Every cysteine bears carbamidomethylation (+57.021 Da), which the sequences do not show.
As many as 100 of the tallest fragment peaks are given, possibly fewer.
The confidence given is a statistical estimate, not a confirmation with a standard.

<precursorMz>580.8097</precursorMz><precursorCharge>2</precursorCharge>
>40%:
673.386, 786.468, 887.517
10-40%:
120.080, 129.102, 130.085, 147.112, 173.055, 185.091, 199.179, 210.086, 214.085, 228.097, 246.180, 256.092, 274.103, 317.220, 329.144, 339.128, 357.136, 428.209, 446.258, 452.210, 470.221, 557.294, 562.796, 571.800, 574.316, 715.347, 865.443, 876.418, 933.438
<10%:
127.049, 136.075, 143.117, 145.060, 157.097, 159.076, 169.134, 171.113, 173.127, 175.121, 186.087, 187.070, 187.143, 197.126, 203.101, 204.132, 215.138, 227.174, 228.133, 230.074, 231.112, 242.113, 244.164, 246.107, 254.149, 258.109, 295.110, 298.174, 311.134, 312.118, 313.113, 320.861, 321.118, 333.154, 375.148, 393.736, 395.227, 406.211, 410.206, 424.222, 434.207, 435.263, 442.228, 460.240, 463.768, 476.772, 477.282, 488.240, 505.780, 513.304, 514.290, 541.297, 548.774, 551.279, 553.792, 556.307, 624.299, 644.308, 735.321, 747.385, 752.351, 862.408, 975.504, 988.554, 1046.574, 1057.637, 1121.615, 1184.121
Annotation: y1-H2O at 129.102 | y1-NH3 at 130.085 | int. AV-CO at 143.117 | a2 at 145.060 | y1 at 147.112 | int. GT at 159.076 | int. AV at 171.113 | b2 at 173.055 | int. TT-H2O at 185.091 | int. TL-CO at 187.143 | int. TL-H2O at 197.126 | int. TT at 203.101 | int. TL at 215.138 | int. VQ at 228.133 | a3 at 246.107 | y2 at 246.180 | b3-H2O at 256.092 | int. QE at 258.109 | b3 at 274.103 | int. QEA-H2O at 311.134 | y3 at 317.220 | int. QEA at 329.144 | b4-H2O at 357.136 | b4 at 375.148 | y7++ at 393.736 | int. VQEA at 428.209 | y4 at 446.258 | a5 at 460.240 | b5-H2O at 470.221 | b5 at 488.240 | y10-H2O++ at 514.290 | y5-H2O at 556.307 | y5-NH3 at 557.294 | precursor-H2O++ at 571.800 | y5 at 574.316 | y6 at 673.386 | y7 at 786.468 | y8 at 887.517 | y9 at 988.554
ID: N[+0.9840]GTTLVQEAVK
Estimated probability: 98%
PTMs: deamidation on N1
Molecular formula: C49H85N13O19
Monoisotopic mass: 1159.6085 Da
Precursor mass error: -3.1 ppm
Bonds covered: 9 of 10
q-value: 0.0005
Protein match: Probable fumarate hydratase, mitochondrial (fum-1, O17214)
Residues: 469-479
Observed mass: 1159.605 Da
Stretches of unproven order: N1-G2

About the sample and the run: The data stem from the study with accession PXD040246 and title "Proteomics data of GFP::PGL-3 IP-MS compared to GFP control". Sampled organism(s): Caenorhabditis elegans. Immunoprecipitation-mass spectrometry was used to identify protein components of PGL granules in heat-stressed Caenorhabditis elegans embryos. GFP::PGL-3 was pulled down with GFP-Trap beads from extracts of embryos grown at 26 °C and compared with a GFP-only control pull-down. Cleaved with trypsin. Acquisition: HCD on Orbitrap Exploris 480.